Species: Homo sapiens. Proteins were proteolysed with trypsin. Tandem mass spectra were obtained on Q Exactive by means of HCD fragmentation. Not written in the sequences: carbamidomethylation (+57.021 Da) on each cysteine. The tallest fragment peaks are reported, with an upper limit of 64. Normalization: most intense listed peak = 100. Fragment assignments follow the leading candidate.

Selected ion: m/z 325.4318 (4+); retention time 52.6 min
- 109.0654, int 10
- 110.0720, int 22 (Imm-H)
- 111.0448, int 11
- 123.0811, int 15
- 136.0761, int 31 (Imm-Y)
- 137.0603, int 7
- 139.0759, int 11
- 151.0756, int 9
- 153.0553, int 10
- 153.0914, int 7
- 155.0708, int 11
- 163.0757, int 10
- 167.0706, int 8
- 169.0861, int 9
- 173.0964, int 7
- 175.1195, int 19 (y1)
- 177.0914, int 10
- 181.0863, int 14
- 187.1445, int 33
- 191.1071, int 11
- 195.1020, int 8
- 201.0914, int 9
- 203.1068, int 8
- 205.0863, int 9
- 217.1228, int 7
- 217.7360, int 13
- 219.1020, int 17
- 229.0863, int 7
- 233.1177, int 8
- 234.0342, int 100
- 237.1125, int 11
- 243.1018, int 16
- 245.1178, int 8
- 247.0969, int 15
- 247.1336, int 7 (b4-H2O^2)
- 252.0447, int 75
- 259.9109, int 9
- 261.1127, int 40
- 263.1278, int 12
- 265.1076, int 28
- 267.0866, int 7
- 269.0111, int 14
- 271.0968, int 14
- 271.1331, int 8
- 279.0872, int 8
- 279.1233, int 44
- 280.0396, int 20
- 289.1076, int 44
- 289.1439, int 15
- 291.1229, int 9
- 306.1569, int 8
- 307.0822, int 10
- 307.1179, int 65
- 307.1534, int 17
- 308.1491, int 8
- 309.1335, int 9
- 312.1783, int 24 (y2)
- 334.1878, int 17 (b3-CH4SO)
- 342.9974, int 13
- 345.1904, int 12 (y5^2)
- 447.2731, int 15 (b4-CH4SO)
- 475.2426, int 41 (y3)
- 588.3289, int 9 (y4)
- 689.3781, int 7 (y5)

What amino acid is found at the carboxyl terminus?
R, that is, arginine.

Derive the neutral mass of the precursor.
Take the m/z, subtract 1.00728, multiply what remains by 4, and you get 1297.698 Da.

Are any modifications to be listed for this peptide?
Yes; oxidation on M1.

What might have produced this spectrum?
M[Oxidation]LHLVTLYHR (prob. 0.99)